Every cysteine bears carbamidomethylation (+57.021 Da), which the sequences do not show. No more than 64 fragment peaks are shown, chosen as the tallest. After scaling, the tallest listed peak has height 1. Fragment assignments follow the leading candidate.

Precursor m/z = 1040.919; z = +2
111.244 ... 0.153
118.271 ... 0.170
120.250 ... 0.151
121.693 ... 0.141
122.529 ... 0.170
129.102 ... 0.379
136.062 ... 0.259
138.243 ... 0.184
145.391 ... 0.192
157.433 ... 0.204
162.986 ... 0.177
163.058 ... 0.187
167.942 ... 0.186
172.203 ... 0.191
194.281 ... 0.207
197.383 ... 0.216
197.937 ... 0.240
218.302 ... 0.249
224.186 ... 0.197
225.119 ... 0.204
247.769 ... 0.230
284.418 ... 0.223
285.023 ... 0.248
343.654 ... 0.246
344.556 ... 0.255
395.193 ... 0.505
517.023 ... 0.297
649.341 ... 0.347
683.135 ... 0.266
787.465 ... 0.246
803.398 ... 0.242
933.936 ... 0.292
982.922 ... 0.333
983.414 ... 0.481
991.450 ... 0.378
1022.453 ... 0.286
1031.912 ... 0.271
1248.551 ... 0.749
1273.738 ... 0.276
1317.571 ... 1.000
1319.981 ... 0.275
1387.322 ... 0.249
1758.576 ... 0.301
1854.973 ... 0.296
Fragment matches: 649.341 (y5+), 1022.453 (y8+ +EED), 1248.551 (y10+ +PE), 1317.571 (y11-H3PO4+), 1031.912 (precursor-H2O++)
Proposed peptide: QES[Phospho]LKS[Phospho]PEEEDQQAFR - very likely
Modifications: phosphorylation on S3 and phosphorylation on S6; Formula: C80H127N23O38P2; Order not shown by the fragments: Q1-S6, P7-E8, E9-D11, Q12-R16

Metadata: Material from Mus musculus was analysed. The sample: material: cerebellar neural progenitor cells (primary culture); extract: phosphopeptides. Digest: trypsin. Which instrument? LTQ Orbitrap Elite.